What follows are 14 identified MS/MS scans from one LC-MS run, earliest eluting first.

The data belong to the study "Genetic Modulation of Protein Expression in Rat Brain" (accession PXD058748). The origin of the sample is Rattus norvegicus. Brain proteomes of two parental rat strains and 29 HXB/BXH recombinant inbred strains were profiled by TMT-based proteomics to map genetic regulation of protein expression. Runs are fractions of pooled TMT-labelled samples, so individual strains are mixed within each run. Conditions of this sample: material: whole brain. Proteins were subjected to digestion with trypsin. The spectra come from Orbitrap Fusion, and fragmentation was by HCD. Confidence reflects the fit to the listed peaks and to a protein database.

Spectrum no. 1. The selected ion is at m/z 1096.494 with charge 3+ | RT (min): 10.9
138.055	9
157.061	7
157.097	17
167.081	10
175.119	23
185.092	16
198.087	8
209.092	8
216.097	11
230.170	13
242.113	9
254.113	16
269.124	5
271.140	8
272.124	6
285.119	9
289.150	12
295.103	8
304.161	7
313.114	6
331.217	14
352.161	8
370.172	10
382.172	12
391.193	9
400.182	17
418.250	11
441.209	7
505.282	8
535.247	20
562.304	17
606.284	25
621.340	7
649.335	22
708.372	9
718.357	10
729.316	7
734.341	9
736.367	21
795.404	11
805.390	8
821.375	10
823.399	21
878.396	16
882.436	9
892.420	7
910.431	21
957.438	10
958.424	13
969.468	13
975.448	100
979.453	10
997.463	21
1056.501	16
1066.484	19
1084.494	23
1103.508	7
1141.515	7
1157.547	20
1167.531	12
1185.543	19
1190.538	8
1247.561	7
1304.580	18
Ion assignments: 175.119: y1 +R; 304.161: y2 +E; 391.193: y3 +S; 535.247: y5 +GS; 606.284: y6 +A; 734.341: y7 +Q; 821.375: y8 +S; 878.396: y9 +G; 975.448: y10 +P; 1103.508: y11 +Q; 1190.538: y12 +S; 1247.561: y13 +G; 1304.580: y14 +G; 331.217: b1 +(tmt)-T; 418.250: b2 +S; 505.282: b3 +S; 562.304: b4 +G; 649.335: b5 +S; 736.367: b6 +S; 823.399: b7 +S; 910.431: b8 +S; 997.463: b9 +S; 1084.494: b10 +S; 1185.543: b11 +T; 957.438: y10-H2O; 958.424: y10-NH3; 718.357: b6-H2O; 805.390: b7-H2O; 892.420: b8-H2O; 979.453: b9-H2O; 1066.484: b10-H2O; 1167.531: b11-H2O; 621.340: a5; 708.372: a6; 795.404: a7; 882.436: a8; 969.468: a9; 1056.501: a10; 1157.547: a11; 157.097: int(PS-CO); 167.081: int(PS-H2O); 185.092: int(PS); 198.087: int(SQ-H2O); 216.097: int(SQ); 242.113: int(PGS); 254.113: int(PSS-H2O); 272.124: int(PSS); 370.172: int(GSQP); 400.182: int(PSSQ); 441.209: int(PGSQA); 230.170: cleaved tag
Best candidate: (tmt)-TSSGSSSSSSTPSSQPSSQGGSQPGSQAGSSER, confident
Chemical formula: C123[13C]4H208N41[15N]O60 | Matched intensity: 88%

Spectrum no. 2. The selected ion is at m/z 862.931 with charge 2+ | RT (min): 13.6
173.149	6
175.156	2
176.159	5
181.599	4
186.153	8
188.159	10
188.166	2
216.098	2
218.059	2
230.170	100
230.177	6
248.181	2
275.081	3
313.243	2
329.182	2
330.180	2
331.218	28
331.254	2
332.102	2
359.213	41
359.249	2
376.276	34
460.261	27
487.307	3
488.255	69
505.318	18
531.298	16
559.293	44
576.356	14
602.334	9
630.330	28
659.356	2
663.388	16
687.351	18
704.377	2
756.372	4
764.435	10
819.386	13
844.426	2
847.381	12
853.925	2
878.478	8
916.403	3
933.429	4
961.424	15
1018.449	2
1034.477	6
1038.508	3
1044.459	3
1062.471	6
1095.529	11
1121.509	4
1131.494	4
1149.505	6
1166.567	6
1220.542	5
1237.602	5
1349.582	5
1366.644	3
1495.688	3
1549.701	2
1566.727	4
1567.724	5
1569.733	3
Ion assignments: 376.276: y1 +K(tmt); 505.318: y2 +E; 576.356: y3 +A; 663.388: y4 +S; 764.435: y5 +T; 878.478: y6 +N; 1038.508: y7 +C(cam); 1095.529: y8 +G; 1166.567: y9 +A; 1237.602: y10 +A; 1366.644: y11 +E; 359.213: b1 +(tmt)-E; 488.255: b2 +E; 559.293: b3 +A; 630.330: b4 +A; 687.351: b5 +G; 847.381: b6 +C(cam); 961.424: b7 +N; 1062.471: b8 +T; 1149.505: b9 +S; 1220.542: b10 +A; 1349.582: b11 +E; 359.249: y1-NH3; 487.307: y2-H2O; 1044.459: b8-H2O; 1131.494: b9-H2O; 331.218: a1; 460.261: a2; 531.298: a3; 602.334: a4; 659.356: a5; 819.386: a6; 933.429: a7; 1034.477: a8; 1121.509: a9; 853.925: precursor-H2O^2; 216.098: int(NT); 218.059: int(GC(cam)); 275.081: int(C(cam)N); 332.102: int(GC(cam)N); 230.170: cleaved tag
Best candidate: (tmt)-EEAAGC(cam)NTSAEK(tmt), confident
Chemical formula: C64[13C]8H119N17[15N]2O27S | Matched intensity: 88%

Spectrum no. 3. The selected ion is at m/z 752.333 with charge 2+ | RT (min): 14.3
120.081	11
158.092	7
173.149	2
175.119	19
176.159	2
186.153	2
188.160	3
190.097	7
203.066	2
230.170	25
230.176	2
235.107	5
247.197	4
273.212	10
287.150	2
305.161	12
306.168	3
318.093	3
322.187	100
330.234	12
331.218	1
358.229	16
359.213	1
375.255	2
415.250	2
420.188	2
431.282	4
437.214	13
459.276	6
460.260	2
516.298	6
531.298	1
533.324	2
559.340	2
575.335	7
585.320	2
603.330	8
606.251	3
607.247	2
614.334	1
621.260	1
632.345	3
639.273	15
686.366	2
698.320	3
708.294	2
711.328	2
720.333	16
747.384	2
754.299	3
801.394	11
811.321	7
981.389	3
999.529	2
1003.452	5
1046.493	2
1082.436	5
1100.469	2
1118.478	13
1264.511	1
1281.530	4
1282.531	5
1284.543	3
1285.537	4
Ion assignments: 175.119: y1 +R; 322.187: y2 +F; 437.214: y3 +D; 639.273: y5 +SD; 754.299: y6 +D; 358.229: b1 +(tmt)-Q; 459.276: b2 +T; 516.298: b3 +G; 603.330: b4 +S; 158.092: y1-NH3; 305.161: y2-NH3; 420.188: y3-NH3; 621.260: y5-H2O; 981.389: y9-CH4SO; 1082.436: y10-CH4SO; 585.320: b4-H2O; 686.366: b5-CH4SO; 801.394: b6-CH4SO; 1003.452: b8-CH4SO; 1118.478: b9-CH4SO; 330.234: a1; 431.282: a2; 575.335: a4; 720.333: precursor-CH4SO^2; 203.066: int(DS); 318.093: int(DSD); 120.081: immonium F; 230.170: cleaved tag
Best candidate: (tmt)-QTGSM(ox)DSDDFR, confident
Chemical formula: C57[13C]4H95N16[15N]O25S | Matched intensity: 76%

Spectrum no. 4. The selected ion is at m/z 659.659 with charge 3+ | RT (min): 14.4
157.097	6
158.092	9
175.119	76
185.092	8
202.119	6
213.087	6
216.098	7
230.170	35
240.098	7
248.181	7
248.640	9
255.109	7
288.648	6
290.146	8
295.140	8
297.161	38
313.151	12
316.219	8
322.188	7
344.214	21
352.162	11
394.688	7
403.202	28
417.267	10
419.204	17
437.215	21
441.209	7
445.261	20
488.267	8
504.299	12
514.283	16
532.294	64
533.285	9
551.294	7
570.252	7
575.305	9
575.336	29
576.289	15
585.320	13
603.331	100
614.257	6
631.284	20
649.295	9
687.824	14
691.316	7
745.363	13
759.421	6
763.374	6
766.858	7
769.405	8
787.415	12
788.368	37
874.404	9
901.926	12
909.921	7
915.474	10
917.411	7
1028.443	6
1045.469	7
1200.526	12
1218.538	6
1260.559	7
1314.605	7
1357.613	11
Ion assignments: 175.119: y1 +R; 290.146: y2 +D; 437.215: y3 +F; 297.161: y4^2 +R; 403.202: y6^2 +PD; 687.824: y11^2; 766.858: y13^2 +SA; 344.214: b1 +(tmt)-N; 445.261: b2 +T; 532.294: b3 +S; 603.331: b4 +A; 787.415: b6 +PS; 915.474: b7 +Q; 901.926: b14^2; 158.092: y1-NH3; 419.204: y3-H2O; 575.305: y4-H2O; 576.289: y4-NH3; 288.648: y4-NH3^2; 691.316: y5-NH3; 788.368: y6-NH3; 394.688: y6-NH3^2; 917.411: y7-NH3; 1045.469: y8-NH3; 1260.559: y10-NH3; 1357.613: y11-NH3; 514.283: b3-H2O; 585.320: b4-H2O; 769.405: b6-H2O; 316.219: a1; 417.267: a2; 504.299: a3; 575.336: a4; 759.421: a6; 157.097: int(PS-CO); 185.092: int(PS); 213.087: int(PD); 216.098: int(SQ); 295.140: int(PSQ-H2O); 313.151: int(PSQ); 441.209: int(PSQQ); 570.252: int(PSQQE); 631.284: int(PDRFD); 230.170: cleaved tag
Best candidate: (tmt)-NTSAPSQQEPDRFDR, confident
Chemical formula: C79[13C]4H130N25[15N]O30 | Matched intensity: 83%

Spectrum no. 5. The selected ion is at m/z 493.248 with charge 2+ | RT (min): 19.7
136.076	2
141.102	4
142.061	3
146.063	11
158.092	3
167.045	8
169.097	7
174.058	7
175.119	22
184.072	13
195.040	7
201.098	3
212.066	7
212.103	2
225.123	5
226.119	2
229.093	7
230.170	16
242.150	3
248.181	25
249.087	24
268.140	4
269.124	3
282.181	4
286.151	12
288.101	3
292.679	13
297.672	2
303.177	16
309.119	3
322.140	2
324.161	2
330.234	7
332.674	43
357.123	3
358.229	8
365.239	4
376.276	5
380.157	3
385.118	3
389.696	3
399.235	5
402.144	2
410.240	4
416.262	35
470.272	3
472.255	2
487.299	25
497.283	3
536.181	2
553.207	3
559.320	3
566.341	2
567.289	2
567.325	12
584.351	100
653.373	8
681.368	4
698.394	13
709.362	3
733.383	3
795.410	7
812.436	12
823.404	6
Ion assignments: 175.119: y1 +R; 303.177: y2 +Q; 416.262: y3 +I; 487.299: y4 +A; 584.351: y5 +P; 292.679: y5^2; 698.394: y6 +N; 812.436: y7 +N; 174.058: b1 +(ac)-M; 288.101: b2 +N; 402.144: b3 +N; 158.092: y1-NH3; 286.151: y2-NH3; 399.235: y3-NH3; 470.272: y4-NH3; 567.325: y5-NH3; 681.368: y6-NH3; 795.410: y7-NH3; 385.118: b3-NH3; 553.207: b5-NH3; 146.063: a1; 141.102: int(PA-CO); 169.097: int(PA); 201.098: int(NN-CO); 212.103: int(NP); 229.093: int(NN); 242.150: int(IQ); 282.181: int(PAI); 410.240: int(PAIQ)
Best candidate: (ac)-MNNPAIQR, confident
Chemical formula: C40H68N14O13S | Matched intensity: 59%

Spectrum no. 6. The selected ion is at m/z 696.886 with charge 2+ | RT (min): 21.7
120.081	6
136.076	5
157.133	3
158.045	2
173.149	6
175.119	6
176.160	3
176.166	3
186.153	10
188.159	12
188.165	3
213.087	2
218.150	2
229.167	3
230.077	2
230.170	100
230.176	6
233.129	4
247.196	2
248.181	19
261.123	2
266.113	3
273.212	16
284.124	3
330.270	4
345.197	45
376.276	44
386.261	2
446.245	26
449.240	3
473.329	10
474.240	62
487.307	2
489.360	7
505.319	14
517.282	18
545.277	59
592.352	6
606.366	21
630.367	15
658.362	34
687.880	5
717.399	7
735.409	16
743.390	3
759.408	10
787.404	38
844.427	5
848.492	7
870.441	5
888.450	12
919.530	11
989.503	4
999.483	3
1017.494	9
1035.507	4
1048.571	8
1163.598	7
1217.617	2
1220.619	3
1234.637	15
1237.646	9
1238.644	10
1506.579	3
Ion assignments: 376.276: y1 +K(tmt); 505.319: y2 +E; 606.366: y3 +T; 735.409: y4 +E; 848.492: y5 +L; 919.530: y6 +A; 1048.571: y7 +E; 345.197: b1 +(tmt)-D; 474.240: b2 +E; 545.277: b3 +A; 658.362: b4 +L; 787.404: b5 +E; 888.450: b6 +T; 1017.494: b7 +E; 487.307: y2-H2O; 717.399: y4-H2O; 870.441: b6-H2O; 999.483: b7-H2O; 446.245: a2; 517.282: a3; 630.367: a4; 759.408: a5; 989.503: a7; 687.880: precursor-H2O^2; 230.170: cleaved tag
Best candidate: (tmt)-DEALETEK(tmt), confident
Chemical formula: C54[13C]8H103N11[15N]2O22 | Matched intensity: 73%

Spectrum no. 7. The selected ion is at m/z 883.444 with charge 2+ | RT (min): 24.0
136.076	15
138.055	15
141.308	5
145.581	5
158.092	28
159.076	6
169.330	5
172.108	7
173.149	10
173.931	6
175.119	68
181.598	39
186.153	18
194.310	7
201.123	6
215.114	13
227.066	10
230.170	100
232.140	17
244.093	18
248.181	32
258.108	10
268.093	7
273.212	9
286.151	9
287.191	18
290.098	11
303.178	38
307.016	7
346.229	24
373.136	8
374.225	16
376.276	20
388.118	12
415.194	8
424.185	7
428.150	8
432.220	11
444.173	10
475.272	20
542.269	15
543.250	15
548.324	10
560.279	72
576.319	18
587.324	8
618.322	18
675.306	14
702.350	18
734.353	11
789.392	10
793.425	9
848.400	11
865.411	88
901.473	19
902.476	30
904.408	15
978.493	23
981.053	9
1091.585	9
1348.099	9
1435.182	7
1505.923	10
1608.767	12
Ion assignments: 175.119: y1 +R; 232.140: y2 +G; 303.178: y3 +A; 432.220: y4 +E; 560.279: y5 +Q; 675.306: y6 +D; 901.473: y8 +LI; 287.191: b1 +(tmt)-G; 374.225: b2 +S; 475.272: b3 +T; 576.319: b4 +T; 865.411: b7 +SSD; 978.493: b8 +L; 1091.585: b9 +I; 158.092: y1-NH3; 215.114: y2-NH3; 286.151: y3-NH3; 415.194: y4-NH3; 542.269: y5-H2O; 543.250: y5-NH3; 346.229: a2; 548.324: a4; 244.093: int(DQ); 258.108: int(QE); 290.098: int(SSD); 373.136: int(DQE); 444.173: int(DQEA); 230.170: cleaved tag
Best candidate: (tmt)-GSTTSSDLIDQEAGR, confident
Chemical formula: C68[13C]4H121N20[15N]O30 | Matched intensity: 62%

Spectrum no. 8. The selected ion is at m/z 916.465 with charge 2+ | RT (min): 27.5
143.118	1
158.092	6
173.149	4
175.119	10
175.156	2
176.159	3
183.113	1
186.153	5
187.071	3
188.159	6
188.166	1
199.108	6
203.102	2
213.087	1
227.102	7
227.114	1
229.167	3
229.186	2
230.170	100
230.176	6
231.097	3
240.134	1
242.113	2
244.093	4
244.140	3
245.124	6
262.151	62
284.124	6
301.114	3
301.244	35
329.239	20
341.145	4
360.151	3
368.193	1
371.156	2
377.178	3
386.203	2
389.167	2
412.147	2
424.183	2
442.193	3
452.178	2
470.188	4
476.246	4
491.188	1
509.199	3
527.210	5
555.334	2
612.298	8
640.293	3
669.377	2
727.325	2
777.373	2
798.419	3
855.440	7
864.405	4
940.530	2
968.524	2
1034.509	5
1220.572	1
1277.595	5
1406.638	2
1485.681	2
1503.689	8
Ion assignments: 175.119: y1 +R; 262.151: y2 +S; 377.178: y3 +D; 476.246: y4 +V; 777.373: y7 +ATE; 864.405: y8 +S; 1034.509: y10 +GI; 1220.572: y12 +GE; 1277.595: y13 +G; 1406.638: y14 +E; 1503.689: y15 +P; 329.239: b1 +(tmt)-V; 555.334: b3 +PE; 669.377: b5 +GG; 798.419: b6 +E; 855.440: b7 +G; 968.524: b8 +I; 158.092: y1-NH3; 244.140: y2-H2O; 245.124: y2-NH3; 360.151: y3-NH3; 1485.681: y15-H2O; 301.244: a1; 940.530: a8; 187.071: int(EG); 199.108: int(PE-CO); 203.102: int(TE-CO); 213.087: int(TE-H2O); 227.102: int(PE); 231.097: int(TE); 244.093: int(EGG); 284.124: int(PEG); 301.114: int(GGEG); 341.145: int(PEGG); 389.167: int(SATE); 470.188: int(PEGGE); 527.210: int(PEGGEG); 230.170: cleaved tag
Best candidate: (tmt)-VPEGGEGISATEVDSR, confident
Chemical formula: C73[13C]4H127N20[15N]O30 | Matched intensity: 84%

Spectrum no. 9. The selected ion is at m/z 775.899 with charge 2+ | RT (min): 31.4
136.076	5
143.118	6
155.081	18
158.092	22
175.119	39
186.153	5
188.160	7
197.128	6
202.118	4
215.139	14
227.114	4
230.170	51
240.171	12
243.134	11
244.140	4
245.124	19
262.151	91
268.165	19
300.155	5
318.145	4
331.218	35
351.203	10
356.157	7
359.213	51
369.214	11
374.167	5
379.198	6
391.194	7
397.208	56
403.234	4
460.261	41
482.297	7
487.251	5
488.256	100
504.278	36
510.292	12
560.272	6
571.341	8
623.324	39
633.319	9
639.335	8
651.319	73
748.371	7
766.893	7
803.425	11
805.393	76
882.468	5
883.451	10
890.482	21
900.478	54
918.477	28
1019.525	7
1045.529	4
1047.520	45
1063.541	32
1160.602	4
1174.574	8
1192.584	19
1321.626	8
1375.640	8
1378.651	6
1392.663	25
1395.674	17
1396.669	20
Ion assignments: 175.119: y1 +R; 262.151: y2 +S; 391.194: y3 +E; 504.278: y4 +I; 633.319: y5 +E; 803.425: y7 +GI; 900.478: y8 +P; 1063.541: y9 +Y; 1192.584: y10 +E; 359.213: b1 +(tmt)-E; 488.256: b2 +E; 651.319: b3 +Y; 748.371: b4 +P; 805.393: b5 +G; 918.477: b6 +I; 1047.520: b7 +E; 1160.602: b8 +I; 158.092: y1-NH3; 244.140: y2-H2O; 245.124: y2-NH3; 374.167: y3-NH3; 487.251: y4-NH3; 882.468: y8-H2O; 883.451: y8-NH3; 1045.529: y9-H2O; 1174.574: y10-H2O; 331.218: a1; 460.261: a2; 623.324: a3; 890.482: a6; 1019.525: a7; 766.893: precursor-H2O^2; 155.081: int(PG); 215.139: int(IE-CO); 243.134: int(IE); 268.165: int(PGI); 300.155: int(GIE); 318.145: int(YPG); 397.208: int(PGIE); 510.292: int(PGIEI); 639.335: int(PGIEIE); 136.076: immonium Y; 230.170: cleaved tag
Best candidate: (tmt)-EEYPGIEIESR, confident
Chemical formula: C65[13C]4H108N15[15N]O24 | Matched intensity: 86%

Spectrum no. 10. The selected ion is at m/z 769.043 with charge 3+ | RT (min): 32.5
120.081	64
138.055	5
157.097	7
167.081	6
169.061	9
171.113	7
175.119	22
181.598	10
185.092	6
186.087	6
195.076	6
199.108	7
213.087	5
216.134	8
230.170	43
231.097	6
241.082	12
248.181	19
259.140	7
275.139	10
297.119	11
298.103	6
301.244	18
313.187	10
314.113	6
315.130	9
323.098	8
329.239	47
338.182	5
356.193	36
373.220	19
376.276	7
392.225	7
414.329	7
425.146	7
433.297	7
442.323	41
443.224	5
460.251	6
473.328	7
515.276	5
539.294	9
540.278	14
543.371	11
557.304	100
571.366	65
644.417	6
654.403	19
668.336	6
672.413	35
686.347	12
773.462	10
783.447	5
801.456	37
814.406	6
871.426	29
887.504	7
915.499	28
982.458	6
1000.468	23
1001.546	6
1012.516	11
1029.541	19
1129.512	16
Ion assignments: 175.119: y1 +R; 373.220: y3 +PT; 460.251: y4 +S; 557.304: y5 +P; 686.347: y6 +E; 814.406: y7 +Q; 871.426: y8 +G; 1000.468: y9 +E; 1129.512: y10 +E; 329.239: b1 +(tmt)-V; 442.323: b2 +L; 571.366: b3 +E; 672.413: b4 +T; 801.456: b5 +E; 915.499: b6 +N; 1029.541: b7 +N; 259.140: y2-NH3; 356.193: y3-NH3; 443.224: y4-NH3; 539.294: y5-H2O; 540.278: y5-NH3; 668.336: y6-H2O; 982.458: y9-H2O; 654.403: b4-H2O; 783.447: b5-H2O; 1012.516: b7-NH3; 301.244: a1; 414.329: a2; 543.371: a3; 644.417: a4; 773.462: a5; 887.504: a6; 1001.546: a7; 157.097: int(PS-CO); 167.081: int(PS-H2O); 171.113: int(PT-CO); 185.092: int(PS); 186.087: int(GQ); 199.108: int(PT); 213.087: int(ET-H2O); 231.097: int(ET); 297.119: int(EGQ-H2O); 315.130: int(EGQ); 120.081: immonium F; 230.170: cleaved tag
Best candidate: (tmt)-VLETENNFEEGQEPSPTR, confident
Chemical formula: C95[13C]4H154N25[15N]O37 | Matched intensity: 85%

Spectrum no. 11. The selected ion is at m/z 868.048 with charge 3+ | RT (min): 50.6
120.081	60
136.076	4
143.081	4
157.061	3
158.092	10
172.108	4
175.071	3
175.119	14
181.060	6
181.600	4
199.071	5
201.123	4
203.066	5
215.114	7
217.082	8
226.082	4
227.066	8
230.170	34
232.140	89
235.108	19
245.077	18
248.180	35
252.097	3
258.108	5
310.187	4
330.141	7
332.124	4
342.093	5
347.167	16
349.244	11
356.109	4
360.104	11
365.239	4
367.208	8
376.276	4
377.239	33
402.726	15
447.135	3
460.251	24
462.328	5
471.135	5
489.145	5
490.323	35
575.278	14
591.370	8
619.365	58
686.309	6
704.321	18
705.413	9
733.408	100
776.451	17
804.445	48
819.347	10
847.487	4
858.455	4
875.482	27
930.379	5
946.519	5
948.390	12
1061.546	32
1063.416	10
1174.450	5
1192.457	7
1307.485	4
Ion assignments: 175.119: y1 +R; 232.140: y2 +G; 347.167: y3 +D; 460.251: y4 +I; 575.278: y5 +D; 704.321: y6 +E; 819.347: y7 +D; 948.390: y8 +E; 1063.416: y9 +D; 1192.457: y10 +E; 1307.485: y11 +D; 377.239: b1 +(tmt)-F; 490.323: b2 +L; 619.365: b3 +E; 733.408: b4 +N; 804.445: b5 +A; 875.482: b6 +A; 946.519: b7 +A; 1061.546: b8 +D; 158.092: y1-NH3; 215.114: y2-NH3; 330.141: y3-NH3; 686.309: y6-H2O; 930.379: y8-H2O; 1174.450: y10-H2O; 858.455: b6-NH3; 349.244: a1; 462.328: a2; 591.370: a3; 705.413: a4; 776.451: a5; 847.487: a6; 143.081: int(AA); 175.071: int(SD-CO); 203.066: int(SD); 217.082: int(DE-CO); 227.066: int(DE-H2O); 235.108: int(FS); 245.077: int(DE); 258.108: int(AAD); 342.093: int(DED-H2O); 360.104: int(DED); 447.135: int(SDED); 489.145: int(DEDE); 120.081: immonium F; 230.170: cleaved tag
Best candidate: (tmt)-FLENAAADFSDEDEDEDIDGR, confident
Chemical formula: C106[13C]4H161N26[15N]O46 | Matched intensity: 88%

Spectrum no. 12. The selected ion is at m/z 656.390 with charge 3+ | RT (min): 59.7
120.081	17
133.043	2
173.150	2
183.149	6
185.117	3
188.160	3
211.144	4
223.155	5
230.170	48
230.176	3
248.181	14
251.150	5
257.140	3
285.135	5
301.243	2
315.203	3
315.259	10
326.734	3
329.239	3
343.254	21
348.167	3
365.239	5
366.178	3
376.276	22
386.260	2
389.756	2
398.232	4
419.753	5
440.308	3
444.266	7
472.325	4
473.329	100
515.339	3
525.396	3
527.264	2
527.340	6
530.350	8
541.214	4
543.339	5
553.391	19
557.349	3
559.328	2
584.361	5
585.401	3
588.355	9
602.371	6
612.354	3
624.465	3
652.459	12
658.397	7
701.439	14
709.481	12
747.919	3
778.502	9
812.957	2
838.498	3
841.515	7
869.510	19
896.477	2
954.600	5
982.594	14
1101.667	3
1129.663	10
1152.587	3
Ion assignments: 376.276: y1 +K(tmt); 473.329: y2 +P; 588.355: y3 +D; 701.439: y4 +L; 838.498: y5 +H; 419.753: y5^2; 812.957: y12^2; 343.254: b1 +(tmt)-L; 440.308: b2 +P; 553.391: b3 +L; 652.459: b4 +V; 709.481: b5 +G; 869.510: b6 +C(cam); 982.594: b7 +L; 1129.663: b8 +F; 747.919: b11^2 +HLD; 315.259: a1; 525.396: a3; 624.465: a4; 841.515: a6; 954.600: a7; 1101.667: a8; 183.149: int(PL-CO); 211.144: int(PL); 223.155: int(HL-CO); 251.150: int(HL); 257.140: int(FH-CO); 285.135: int(FH); 366.178: int(HLD); 527.264: int(PLVGC(cam)); 120.081: immonium F; 133.043: immonium C(cam); 230.170: cleaved tag
Best candidate: (tmt)-LPLVGC(cam)LFHLDPK(tmt), confident
Chemical formula: C87[13C]8H153N19[15N]2O21S | Matched intensity: 75%

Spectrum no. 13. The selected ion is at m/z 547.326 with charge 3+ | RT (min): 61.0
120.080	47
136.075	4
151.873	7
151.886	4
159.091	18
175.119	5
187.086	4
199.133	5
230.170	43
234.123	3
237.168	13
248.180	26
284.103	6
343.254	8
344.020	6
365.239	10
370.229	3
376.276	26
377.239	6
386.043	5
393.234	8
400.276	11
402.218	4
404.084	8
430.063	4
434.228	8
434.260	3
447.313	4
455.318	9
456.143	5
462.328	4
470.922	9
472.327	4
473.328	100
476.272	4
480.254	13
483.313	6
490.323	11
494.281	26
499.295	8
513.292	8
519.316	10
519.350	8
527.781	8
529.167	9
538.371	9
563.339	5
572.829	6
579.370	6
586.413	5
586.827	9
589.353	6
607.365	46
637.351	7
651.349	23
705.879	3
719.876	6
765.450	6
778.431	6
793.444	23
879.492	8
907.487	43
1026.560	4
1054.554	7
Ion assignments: 376.276: y1 +K(tmt); 473.328: y2 +P; 237.168: y2^2; 586.413: y3 +L; 393.234: b1 +(tmt)-Y; 494.281: b2 +T; 607.365: b3 +L; 793.444: b4 +W; 907.487: b5 +N; 1054.554: b6 +F; 455.318: y2-H2O; 476.272: b2-H2O; 589.353: b3-H2O; 365.239: a1; 579.370: a3; 765.450: a4; 879.492: a5; 1026.560: a6; 120.080: immonium F; 136.075: immonium Y; 159.091: immonium W; 230.170: cleaved tag
Best candidate: (tmt)-YTLWNFLPK(tmt), confident
Chemical formula: C76[13C]8H124N14[15N]2O17 | Matched intensity: 60%

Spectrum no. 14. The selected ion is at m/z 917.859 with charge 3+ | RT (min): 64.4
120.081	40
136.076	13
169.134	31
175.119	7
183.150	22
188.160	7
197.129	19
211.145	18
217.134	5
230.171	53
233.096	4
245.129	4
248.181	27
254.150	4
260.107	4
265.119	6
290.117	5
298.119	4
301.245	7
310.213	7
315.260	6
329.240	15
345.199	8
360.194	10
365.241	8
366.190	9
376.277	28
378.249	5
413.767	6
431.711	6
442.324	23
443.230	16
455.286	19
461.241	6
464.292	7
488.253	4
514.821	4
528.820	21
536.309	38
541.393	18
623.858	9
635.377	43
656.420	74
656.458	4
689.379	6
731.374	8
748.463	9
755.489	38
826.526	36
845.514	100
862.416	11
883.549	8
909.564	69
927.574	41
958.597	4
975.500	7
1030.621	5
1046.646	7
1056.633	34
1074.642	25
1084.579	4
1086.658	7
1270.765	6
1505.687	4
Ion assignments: 376.277: y1 +K(tmt); 536.309: y2 +C(cam); 635.377: y3 +V; 748.463: y4 +I; 845.514: y5 +P; 958.597: y6 +I; 1086.658: y8 +GA; 329.240: b1 +(tmt)-V; 442.324: b2 +L; 541.393: b3 +V; 656.420: b4 +D; 755.489: b5 +V; 826.526: b6 +A; 927.574: b7 +T; 1074.642: b8 +F; 1270.765: b10 +PV; 909.564: b7-H2O; 1056.633: b8-H2O; 301.245: a1; 1046.646: a8; 169.134: int(PV-CO); 183.150: int(IP-CO); 197.129: int(PV); 211.145: int(IP); 217.134: int(FP-CO); 233.096: int(TM); 245.129: int(FP); 260.107: int(VC(cam)); 265.119: int(YT); 290.117: int(TMG); 310.213: int(PIV); 360.194: int(PVY); 461.241: int(PVYT); 120.081: immonium F; 136.076: immonium Y; 230.171: cleaved tag
Best candidate: (tmt)-VLVDVATFPVYTMGAIPIVC(cam)K(tmt), confident
Chemical formula: C123[13C]8H213N25[15N]2O32S2 | Matched intensity: 79%